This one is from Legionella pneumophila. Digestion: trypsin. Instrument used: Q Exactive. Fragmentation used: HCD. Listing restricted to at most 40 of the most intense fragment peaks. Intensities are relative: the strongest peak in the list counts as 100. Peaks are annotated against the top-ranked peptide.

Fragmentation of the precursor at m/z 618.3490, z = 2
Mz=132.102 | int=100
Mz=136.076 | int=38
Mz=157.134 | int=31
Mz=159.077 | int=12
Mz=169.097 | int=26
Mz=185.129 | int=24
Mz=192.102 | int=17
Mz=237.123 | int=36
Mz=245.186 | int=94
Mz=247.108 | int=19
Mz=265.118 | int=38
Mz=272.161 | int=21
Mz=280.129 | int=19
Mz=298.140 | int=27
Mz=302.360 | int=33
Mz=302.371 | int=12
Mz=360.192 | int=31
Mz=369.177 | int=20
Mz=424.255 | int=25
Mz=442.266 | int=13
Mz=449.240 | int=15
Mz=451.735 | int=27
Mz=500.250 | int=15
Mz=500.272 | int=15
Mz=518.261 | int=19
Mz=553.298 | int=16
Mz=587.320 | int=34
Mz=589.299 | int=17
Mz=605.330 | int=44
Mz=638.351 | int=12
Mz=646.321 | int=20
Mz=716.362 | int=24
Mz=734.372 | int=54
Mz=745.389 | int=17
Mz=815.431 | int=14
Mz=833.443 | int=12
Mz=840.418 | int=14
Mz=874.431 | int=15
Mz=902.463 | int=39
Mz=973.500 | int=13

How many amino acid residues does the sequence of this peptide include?
It contains 12 residues.

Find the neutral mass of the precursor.
It is 1234.683 Da, since (m/z − 1.00728) × 2 gives that value.

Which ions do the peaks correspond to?
132.102 (y1), 136.076 (immonium Y), 157.134 (internal LA-CO), 159.077 (internal SA), 185.129 (internal LA), 237.123 (a2), 245.186 (y2), 247.108 (b2-H2O), 265.118 (b2), 272.161 (internal SAL), 360.192 (b3-H2O), 449.240 (b4), 587.320 (b6-H2O), 605.330 (b6), 716.362 (b7-H2O), 734.372 (b7), 815.431 (b8-H2O), 833.443 (b8), 902.463 (b9-H2O), 973.500 (b10-H2O)

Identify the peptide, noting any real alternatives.
#1 YTLAGVEVSALL | high